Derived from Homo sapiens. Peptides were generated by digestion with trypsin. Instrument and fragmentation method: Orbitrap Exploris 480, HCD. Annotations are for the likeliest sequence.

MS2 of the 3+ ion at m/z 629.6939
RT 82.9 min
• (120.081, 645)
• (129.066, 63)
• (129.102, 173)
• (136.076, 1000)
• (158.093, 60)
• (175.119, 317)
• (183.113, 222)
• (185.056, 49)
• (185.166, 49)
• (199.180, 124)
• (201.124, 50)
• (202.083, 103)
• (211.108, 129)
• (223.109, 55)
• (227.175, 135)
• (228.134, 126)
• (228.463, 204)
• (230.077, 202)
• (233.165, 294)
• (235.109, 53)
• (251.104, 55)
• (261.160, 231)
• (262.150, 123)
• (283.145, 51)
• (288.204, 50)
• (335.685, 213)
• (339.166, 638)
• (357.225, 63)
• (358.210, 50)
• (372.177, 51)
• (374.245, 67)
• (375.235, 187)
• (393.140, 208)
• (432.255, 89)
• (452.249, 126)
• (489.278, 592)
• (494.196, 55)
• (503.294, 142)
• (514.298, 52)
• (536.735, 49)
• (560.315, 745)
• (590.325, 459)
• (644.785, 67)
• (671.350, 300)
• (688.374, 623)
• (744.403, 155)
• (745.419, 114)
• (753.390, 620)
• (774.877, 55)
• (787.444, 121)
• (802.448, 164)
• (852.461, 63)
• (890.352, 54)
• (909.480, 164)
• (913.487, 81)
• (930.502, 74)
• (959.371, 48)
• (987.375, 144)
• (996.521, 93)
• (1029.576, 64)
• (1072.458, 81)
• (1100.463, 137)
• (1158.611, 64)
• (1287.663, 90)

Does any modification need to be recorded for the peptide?
Modifications to report: none.

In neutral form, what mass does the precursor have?
A neutral mass of 1886.060 Da follows from (m/z − 1.00728) × 3.

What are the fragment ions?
{"745.42": "y(6)", "802.45": "y(7) +G", "930.50": "y(8) +Q", "1029.58": "y(9) +V", "1158.61": "y(10) +E", "1287.66": "y(11) +E", "261.16": "b(2) +IF", "374.25": "b(3) +I", "129.10": "y(1)-H2O", "913.49": "y(8)-NH3", "233.17": "a(2)", "120.08": "F immonium"}

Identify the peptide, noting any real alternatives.
IFILLEEVQGPLEMKK
Confidence: 99%

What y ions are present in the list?
y6, y7, y8, y9, y10 and y11.

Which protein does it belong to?
Integrator complex subunit 6-like (INTS6L, Q5JSJ4), residues 799 to 814.